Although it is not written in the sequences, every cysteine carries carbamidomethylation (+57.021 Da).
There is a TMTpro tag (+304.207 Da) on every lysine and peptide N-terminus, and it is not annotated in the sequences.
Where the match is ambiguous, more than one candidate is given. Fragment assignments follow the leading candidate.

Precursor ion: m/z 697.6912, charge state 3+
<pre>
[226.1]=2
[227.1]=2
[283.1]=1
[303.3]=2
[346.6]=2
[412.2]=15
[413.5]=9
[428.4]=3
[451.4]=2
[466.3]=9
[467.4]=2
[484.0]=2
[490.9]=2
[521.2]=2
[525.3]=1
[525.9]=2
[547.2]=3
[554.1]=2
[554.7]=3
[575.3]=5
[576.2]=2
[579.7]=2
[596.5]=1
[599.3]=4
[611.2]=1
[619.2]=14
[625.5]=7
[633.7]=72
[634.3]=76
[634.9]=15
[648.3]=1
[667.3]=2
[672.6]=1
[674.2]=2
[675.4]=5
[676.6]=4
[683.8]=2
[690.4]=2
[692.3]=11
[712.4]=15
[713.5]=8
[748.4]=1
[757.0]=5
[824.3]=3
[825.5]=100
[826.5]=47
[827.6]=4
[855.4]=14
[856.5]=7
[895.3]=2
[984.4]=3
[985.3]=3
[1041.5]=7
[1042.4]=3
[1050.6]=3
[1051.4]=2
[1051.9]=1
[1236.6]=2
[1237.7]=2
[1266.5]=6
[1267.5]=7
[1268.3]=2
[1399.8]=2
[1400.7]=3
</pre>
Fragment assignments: 466.3 (y3 +YQR), 692.3 (y5 +PE), 855.4 (y6 +Y), 428.4 (y6++), 984.4 (y7 +E), 1041.5 (y8 +G), 1266.5 (y10 +PQ), 633.7 (y10++), 599.3 (b2 +MY), 712.4 (b3 +I), 825.5 (b4 +L), 1050.6 (b6 +PQ), 1236.6 (b8 +GE), 619.2 (b8++), 1399.8 (b9 +Y), 467.4 (y3 isotope), 713.5 (b3 isotope), 826.5 (b4 isotope), 856.5 (y6 isotope), 1042.4 (y8 isotope), 1051.4 (b6 isotope)
Candidates, best first:
- MYILPQGEYPEYQR (99%)
PTMs: only the fixed ones
Formula: C90[13C]7H144N20[15N]2O27S
Calculated mass: 2090.0468 Da
Cleavages seen: 8 of 13
Organism: Mus musculus
Neutral mass: 2090.052 Da
Order not shown by the fragments: M1-Y2, P5-Q6, P10-E11, Y12-R14

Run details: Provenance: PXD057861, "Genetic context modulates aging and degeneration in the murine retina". Sample source (organism): Mus musculus. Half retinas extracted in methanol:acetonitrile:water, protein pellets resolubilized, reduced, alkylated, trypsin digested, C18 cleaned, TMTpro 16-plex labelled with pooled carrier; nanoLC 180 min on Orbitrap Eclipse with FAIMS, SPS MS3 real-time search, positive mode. Sample conditions: material: retina; mixed conditions: nine mouse strains at 4, 12 and 18 months, both sexes, plus pooled carrier channel. Cleaved with trypsin. Mass spectrometer: Orbitrap Eclipse. Fragmentation method: CID. The fragment scans are low resolution (about ±0.5 m/z).